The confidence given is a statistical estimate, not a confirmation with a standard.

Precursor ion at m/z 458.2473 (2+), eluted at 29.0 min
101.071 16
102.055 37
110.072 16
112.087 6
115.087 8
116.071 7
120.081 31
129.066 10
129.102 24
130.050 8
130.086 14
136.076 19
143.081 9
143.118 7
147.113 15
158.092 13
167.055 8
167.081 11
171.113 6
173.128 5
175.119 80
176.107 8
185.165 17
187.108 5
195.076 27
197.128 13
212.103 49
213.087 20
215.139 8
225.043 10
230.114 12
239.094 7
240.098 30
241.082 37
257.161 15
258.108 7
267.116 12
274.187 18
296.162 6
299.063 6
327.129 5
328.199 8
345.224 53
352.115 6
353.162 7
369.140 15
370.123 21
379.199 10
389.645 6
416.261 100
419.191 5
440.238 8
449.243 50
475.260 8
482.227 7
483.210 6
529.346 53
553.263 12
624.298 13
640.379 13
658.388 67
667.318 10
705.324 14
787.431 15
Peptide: QEELAAVR
Reliability: very high
Alternative assignments: none found
PTMs: none | Precursor mass error: -2.3 ppm | Bond coverage: 7 of 7 | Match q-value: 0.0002 | Residues the ladder does not order: none
Interpreted peaks: [(175.119, "y1"), (274.187, "y2"), (345.224, "y3"), (416.261, "y4"), (529.346, "y5"), (658.388, "y6"), (787.431, "y7"), (258.108, "b2"), (158.092, "y1-NH3"), (257.161, "y2-NH3"), (328.199, "y3-NH3"), (640.379, "y6-H2O"), (240.098, "b2-H2O"), (241.082, "b2-NH3"), (369.140, "b3-H2O"), (370.123, "b3-NH3"), (482.227, "b4-H2O"), (483.210, "b4-NH3"), (553.263, "b5-H2O"), (624.298, "b6-H2O"), (101.071, "a1"), (230.114, "a2"), (449.243, "parent-H2O^2"), (115.087, "int AA-CO"), (143.081, "int AA"), (143.118, "int AV-CO"), (171.113, "int AV"), (102.055, "imm. E"), (112.087, "imm. R-NH3")]

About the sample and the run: Origin (species): Drosophila melanogaster. Enzymatic digestion was performed using trypsin. Spectra were acquired by HCD fragmentation; the instrument was Q Exactive.